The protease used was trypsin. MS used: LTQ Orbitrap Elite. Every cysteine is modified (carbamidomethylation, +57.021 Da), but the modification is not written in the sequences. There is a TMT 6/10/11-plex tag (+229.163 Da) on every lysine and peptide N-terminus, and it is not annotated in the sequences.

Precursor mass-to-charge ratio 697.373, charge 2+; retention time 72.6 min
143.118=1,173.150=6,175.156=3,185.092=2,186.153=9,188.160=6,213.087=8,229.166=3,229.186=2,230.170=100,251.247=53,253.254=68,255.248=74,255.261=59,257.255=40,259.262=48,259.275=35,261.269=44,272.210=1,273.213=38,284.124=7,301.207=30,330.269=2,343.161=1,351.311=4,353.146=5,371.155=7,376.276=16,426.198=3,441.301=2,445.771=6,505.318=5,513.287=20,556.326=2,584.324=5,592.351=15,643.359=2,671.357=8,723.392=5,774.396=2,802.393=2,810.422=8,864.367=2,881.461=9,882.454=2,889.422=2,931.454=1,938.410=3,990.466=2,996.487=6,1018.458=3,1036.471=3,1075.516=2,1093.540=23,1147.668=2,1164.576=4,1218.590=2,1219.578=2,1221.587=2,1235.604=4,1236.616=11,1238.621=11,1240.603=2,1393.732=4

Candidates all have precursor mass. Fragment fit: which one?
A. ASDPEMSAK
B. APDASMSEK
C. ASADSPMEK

B - APDASMSEK. b and y ions matched in the spectrum: 4 for A, 14 for B and 6 for C.

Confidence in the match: 99%
Explained peaks:
  376.276 y1
  505.318 y2
  592.351 y3
  723.392 y4
  810.422 y5
  881.461 y6
  996.487 y7
  1093.540 y8
  301.207 b1
  513.287 b3
  584.324 b4
  671.357 b5
  802.393 b6
  889.422 b7
  273.213 a1
  556.326 a4
  643.359 a5
  1393.732 p
  284.124 internal PDA
  371.155 internal PDAS
  230.170 whole tag